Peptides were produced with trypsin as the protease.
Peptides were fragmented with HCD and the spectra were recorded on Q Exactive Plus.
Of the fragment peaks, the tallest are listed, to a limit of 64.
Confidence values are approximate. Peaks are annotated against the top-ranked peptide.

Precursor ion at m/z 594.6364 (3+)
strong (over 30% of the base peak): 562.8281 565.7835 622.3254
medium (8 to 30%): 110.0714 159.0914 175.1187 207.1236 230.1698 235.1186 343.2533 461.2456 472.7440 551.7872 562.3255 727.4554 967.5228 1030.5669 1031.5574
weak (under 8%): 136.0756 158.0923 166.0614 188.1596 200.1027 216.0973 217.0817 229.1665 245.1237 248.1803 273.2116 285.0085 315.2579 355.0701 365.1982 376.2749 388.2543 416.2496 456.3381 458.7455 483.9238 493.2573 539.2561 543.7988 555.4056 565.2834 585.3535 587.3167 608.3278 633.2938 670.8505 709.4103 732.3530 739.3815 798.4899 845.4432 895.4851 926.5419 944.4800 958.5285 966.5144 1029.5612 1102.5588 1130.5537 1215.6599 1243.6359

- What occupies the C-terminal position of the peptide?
  Serine [S].

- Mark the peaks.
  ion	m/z
y5	539.2561
b4 2+	365.1982
b6	944.4800
b6 2+	472.7440
b7	1130.5537
b7 2+	565.7835
b8	1243.6359
b8 2+	622.3254
b9 2+	670.8505
b10 2+	739.3815
y2-H2O	216.0973
y2-NH3	217.0817
a7	1102.5588
H immonium	110.0714
W immonium	159.0914
intact tag	230.1698

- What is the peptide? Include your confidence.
  #1 [TMT6plex]-RPMDSQWIPHAQS (secure, 99%)

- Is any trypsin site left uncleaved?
  No missed cleavages.